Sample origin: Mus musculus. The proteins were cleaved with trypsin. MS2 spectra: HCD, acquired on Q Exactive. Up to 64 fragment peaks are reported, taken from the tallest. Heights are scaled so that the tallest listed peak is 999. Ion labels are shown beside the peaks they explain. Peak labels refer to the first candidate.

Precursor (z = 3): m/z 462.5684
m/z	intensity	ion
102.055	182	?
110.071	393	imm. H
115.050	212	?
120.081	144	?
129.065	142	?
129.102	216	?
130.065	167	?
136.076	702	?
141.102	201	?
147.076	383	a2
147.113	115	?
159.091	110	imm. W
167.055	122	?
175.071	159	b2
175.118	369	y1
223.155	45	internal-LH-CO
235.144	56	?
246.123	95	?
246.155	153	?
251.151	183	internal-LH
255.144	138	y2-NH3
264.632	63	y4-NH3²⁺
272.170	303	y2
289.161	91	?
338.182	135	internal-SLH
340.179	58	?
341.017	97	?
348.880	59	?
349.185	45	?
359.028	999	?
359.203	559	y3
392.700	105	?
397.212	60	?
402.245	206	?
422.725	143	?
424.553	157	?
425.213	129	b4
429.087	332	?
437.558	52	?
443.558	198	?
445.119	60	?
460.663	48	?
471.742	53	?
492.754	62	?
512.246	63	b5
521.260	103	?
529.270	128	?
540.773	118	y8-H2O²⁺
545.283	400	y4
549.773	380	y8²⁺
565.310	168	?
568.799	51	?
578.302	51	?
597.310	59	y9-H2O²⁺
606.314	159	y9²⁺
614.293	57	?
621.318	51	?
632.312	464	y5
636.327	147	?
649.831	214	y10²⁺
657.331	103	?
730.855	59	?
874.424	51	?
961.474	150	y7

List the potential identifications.
SSLHSK[GG]SWSPR 0.99